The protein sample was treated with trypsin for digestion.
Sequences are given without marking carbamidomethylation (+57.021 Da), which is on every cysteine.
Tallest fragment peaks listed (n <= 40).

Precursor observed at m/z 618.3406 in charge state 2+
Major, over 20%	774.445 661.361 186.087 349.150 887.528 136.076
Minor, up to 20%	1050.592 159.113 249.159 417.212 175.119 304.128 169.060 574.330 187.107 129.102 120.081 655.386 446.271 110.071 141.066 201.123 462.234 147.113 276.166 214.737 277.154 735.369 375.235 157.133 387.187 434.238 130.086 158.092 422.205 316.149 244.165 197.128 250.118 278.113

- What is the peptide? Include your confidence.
  ANYILSQAVTR
How sure: 99%

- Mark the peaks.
  m/z 136.076: imm(Y)
m/z 158.092: a2
m/z 169.060: b2-NH3
m/z 175.119: y1
m/z 186.087: b2
m/z 201.123: LS internal
m/z 249.159: YI-CO internal
m/z 250.118: NY-CO internal
m/z 276.166: y2
m/z 277.154: YI internal
m/z 278.113: NY internal
m/z 349.150: b3
m/z 375.235: y3
m/z 434.238: a4
m/z 446.271: y4
m/z 462.234: b4
m/z 574.330: y5
m/z 661.361: y6
m/z 774.445: y7
m/z 887.528: y8
m/z 1050.592: y9

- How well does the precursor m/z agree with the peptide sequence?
  Calculated m/z 618.3408 implies an error of -0.3 ppm.

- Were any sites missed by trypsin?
  No site was missed.

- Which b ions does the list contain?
  b2, b3 and b4.

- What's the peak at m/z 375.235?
  At m/z 375.235: y3, corresponding to the last 3 residues (VTR), charge 1+.